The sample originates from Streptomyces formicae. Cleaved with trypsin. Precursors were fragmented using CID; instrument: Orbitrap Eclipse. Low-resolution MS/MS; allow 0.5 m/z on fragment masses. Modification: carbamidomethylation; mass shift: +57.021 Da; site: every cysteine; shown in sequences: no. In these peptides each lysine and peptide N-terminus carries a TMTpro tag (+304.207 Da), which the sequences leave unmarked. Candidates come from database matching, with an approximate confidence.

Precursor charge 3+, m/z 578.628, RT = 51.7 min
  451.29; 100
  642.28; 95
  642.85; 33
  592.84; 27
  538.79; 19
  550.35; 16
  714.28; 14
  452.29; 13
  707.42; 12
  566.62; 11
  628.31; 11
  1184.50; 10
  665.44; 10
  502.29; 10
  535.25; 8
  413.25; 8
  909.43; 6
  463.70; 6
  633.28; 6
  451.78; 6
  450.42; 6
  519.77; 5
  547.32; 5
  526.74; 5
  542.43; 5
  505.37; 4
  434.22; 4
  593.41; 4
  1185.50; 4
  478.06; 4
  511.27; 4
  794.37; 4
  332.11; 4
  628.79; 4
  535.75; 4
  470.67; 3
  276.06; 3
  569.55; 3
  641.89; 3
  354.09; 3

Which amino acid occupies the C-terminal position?
Lysine (K)

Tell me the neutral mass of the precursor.
1732.862 Da, found by subtracting 1.00728 from the m/z and multiplying the difference by 3.

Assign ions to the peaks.
451.29	y1
550.35	y2
665.44	y3
413.25	y4++
470.67	y5++
434.22	b1
547.32	b2
707.42	b3
794.37	b4
909.43	b5
535.25	b6++
1184.50	b7
592.84	b7++
642.28	b8++
505.37	y6-H2O++
641.89	y8-H2O++
633.28	b8-H2O++
1185.50	b7 13C

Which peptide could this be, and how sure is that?
ELCSDCDVK (very high, 99%)

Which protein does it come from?
L-arabinose-binding periplasmic protein AraF (KY5_6183, A0A291QHL6), residues 68 to 76.

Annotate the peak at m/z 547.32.
That's b2 at m/z 547.32, in other words the first 2 residues (EL), charge 1+.